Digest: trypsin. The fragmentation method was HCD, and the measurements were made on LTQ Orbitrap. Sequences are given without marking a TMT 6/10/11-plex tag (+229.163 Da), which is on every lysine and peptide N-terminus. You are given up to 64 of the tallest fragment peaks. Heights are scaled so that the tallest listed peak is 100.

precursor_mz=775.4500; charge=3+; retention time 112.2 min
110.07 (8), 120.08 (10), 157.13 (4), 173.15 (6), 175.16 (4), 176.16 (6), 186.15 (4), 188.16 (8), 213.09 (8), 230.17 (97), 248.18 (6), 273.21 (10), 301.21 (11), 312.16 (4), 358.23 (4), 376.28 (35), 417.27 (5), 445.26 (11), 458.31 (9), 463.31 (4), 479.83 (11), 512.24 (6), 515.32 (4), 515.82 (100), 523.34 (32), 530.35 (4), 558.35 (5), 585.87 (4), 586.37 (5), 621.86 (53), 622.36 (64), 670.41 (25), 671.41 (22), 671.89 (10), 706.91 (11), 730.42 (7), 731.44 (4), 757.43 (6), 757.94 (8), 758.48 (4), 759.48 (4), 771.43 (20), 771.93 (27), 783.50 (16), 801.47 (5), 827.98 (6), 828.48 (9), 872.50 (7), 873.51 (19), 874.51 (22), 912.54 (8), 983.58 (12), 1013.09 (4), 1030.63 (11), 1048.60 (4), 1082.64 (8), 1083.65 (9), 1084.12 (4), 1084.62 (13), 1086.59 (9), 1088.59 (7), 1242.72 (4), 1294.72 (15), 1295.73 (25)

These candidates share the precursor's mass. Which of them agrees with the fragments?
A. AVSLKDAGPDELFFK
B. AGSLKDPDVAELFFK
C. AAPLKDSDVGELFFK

Option B: AGSLKDPDVAELFFK.

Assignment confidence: 0.90
Ions assigned:
b6++	515.82
intact tag	230.17
b8++ isotope	622.36
b8++	621.86
y1	376.28
y2	523.34
b11++ isotope	771.93
y3	670.41
b11++	771.43
y4	783.50
y9	1294.72
y6	983.58
b1	301.21
b3	445.26
b10++	706.91
b6	1030.63
imm. F	120.08
a1	273.21
b5++	458.31
y7 isotope	1083.65
b12++ isotope	828.48
DP internal	213.09
y7	1082.64
y5	912.54
b12++	827.98
PDVAE internal	512.24
a3	417.27
b4	558.35
b2	358.23
a4	530.35
b8	1242.72
PDV internal	312.16